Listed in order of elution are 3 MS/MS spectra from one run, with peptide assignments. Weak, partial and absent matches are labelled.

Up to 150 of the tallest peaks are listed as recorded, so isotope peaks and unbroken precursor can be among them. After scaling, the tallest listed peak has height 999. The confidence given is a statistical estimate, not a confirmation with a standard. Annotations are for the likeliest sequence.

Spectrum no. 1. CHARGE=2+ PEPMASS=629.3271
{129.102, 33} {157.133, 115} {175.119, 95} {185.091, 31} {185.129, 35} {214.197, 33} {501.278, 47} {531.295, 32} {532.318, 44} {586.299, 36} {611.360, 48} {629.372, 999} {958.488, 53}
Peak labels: 157.133 -> a2; 175.119 -> y1; 958.488 -> y9; 185.129 -> b2; 531.295 -> y4; 185.091 -> internal PS
Call: ALDPSATANEIR, fairly confident, 85%
Theoretical neutral mass: 1256.6361 Da
Backbone bonds with an ion: 4 of 11

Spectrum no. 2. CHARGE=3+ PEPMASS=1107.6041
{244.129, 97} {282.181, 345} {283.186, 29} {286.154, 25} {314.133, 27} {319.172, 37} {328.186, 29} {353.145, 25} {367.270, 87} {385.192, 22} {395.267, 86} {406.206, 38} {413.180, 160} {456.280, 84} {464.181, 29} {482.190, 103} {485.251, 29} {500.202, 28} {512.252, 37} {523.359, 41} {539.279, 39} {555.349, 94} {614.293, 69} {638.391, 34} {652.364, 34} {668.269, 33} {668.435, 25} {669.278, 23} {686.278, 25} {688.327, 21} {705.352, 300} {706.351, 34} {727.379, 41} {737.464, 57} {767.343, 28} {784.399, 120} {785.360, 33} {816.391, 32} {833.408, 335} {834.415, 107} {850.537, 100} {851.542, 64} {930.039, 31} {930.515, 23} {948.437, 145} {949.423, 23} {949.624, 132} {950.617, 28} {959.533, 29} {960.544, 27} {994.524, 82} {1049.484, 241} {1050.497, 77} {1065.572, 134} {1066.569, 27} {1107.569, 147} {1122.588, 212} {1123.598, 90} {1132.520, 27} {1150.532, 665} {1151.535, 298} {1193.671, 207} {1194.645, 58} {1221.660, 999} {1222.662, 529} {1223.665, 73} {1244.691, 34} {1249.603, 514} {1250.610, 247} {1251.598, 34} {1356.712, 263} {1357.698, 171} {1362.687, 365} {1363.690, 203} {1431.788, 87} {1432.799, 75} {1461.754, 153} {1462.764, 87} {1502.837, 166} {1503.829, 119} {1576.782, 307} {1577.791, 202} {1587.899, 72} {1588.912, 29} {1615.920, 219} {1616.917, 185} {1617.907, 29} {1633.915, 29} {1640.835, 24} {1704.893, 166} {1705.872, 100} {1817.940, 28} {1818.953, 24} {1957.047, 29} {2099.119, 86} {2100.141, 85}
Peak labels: none
Call: no reliable match

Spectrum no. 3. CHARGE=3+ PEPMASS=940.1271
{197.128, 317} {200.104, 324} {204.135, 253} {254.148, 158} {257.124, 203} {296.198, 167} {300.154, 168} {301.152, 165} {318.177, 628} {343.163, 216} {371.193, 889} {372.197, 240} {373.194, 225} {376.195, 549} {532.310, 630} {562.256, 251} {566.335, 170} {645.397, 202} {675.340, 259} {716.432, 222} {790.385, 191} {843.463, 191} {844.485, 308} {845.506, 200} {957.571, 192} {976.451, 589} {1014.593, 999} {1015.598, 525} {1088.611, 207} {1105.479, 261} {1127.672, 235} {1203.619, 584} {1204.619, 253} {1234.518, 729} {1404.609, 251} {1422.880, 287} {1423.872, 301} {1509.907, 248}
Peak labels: none
Call: unidentified

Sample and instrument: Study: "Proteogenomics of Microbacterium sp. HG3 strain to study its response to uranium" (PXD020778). Source organism: Microbacterium sp. The study examines the proteome of Microbacterium sp. HG3 exposed to 10 µM uranyl nitrate compared with unexposed control cultures. Samples were taken 30 min, 4 h and 24 h after exposure, and spectra were searched against a protein database derived from the strain's complete genome. The sample: strain: HG3. Protease: trypsin. Acquisition was done on Q Exactive HF.